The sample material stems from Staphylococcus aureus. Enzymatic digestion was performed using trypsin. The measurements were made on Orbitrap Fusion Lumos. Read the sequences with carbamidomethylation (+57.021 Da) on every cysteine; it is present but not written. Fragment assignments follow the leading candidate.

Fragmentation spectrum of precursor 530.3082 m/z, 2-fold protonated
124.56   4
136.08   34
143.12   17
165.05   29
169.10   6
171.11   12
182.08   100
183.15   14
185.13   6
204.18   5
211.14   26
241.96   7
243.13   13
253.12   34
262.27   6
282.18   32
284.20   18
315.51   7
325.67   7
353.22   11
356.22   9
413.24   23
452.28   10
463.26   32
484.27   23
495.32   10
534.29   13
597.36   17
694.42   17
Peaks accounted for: y1 = 182.08, y2 = 253.12, y4 = 463.26, y5 = 534.29, b2 = 171.11, b3 = 284.20, b4 = 413.24, b6 = 597.36, b7 = 694.42, a2 = 143.12, internal-AP = 169.10, internal-PL-CO = 183.15, internal-IA = 185.13, internal-PL = 211.14, internal-IE = 243.13, internal-IAP = 282.18, internal-APLA = 353.22, immonium Y = 136.08
First choice: GIIEIAPLAY
Match probability: 99%
Could also be: none found
Elemental formula: C51H82N10O14
Theoretical neutral mass: 1058.6012 Da
Precursor error: +0.6 ppm
Share of listed intensity explained: 78%
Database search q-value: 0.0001
Protein: PhoH-like protein (ybeZ, W8UXD9)
Location: 210-219
Organism: Staphylococcus aureus
Observed mass: 1058.602 Da
Cleavage: one end was not made by the enzyme
Order taken from the database: G1-I2